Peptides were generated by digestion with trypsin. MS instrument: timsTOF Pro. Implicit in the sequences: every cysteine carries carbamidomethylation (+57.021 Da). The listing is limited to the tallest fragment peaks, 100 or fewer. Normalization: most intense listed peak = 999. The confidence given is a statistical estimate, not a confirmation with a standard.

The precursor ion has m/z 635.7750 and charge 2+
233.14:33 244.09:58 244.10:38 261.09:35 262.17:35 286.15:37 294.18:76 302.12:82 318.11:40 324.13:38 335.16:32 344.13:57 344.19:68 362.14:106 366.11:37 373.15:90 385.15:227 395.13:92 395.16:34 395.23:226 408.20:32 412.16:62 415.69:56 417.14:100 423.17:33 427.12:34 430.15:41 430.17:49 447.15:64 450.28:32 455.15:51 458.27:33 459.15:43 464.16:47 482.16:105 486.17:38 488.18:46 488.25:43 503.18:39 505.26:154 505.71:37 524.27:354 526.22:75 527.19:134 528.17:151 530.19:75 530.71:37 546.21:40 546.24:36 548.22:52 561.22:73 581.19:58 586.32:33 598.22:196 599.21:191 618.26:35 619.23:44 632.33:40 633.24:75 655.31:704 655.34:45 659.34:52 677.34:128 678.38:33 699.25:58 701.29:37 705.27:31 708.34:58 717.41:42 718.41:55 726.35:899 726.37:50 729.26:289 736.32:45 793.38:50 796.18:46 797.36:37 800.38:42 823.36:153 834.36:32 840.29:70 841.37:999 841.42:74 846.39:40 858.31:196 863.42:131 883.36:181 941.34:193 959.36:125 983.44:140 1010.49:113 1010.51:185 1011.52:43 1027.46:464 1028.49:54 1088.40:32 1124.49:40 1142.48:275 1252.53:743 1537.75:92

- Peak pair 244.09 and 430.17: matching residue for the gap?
  They sit 186.08 apart, and that matches tryptophan (W) (residue mass 186.08).

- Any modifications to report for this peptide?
  None to report.

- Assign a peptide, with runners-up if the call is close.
  1. QDWDAMETFK (confidence 0.99)

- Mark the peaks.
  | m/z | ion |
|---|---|
| 244.09 | b2 |
| 261.09 | int ME |
| 294.18 | y2 |
| 318.11 | int DAM |
| 373.15 | int WDA |
| 395.23 | y3 |
| 412.16 | b3-H2O |
| 430.17 | b3 |
| 447.15 | int DAME |
| 488.18 | int DWDA |
| 505.71 | y8-NH3^2 |
| 524.27 | y4 |
| 527.19 | b4-H2O |
| 528.17 | b4-NH3 |
| 598.22 | b5-H2O |
| 599.21 | b5-NH3 |
| 655.31 | y5 |
| 708.34 | y6-H2O |
| 726.35 | y6 |
| 729.26 | b6-H2O |
| 823.36 | y7-H2O |
| 841.37 | y7 |
| 858.31 | b7-H2O |
| 959.36 | b8-H2O |
| 1027.46 | y8 |
| 1142.48 | y9 |

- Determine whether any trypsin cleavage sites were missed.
  Zero missed sites.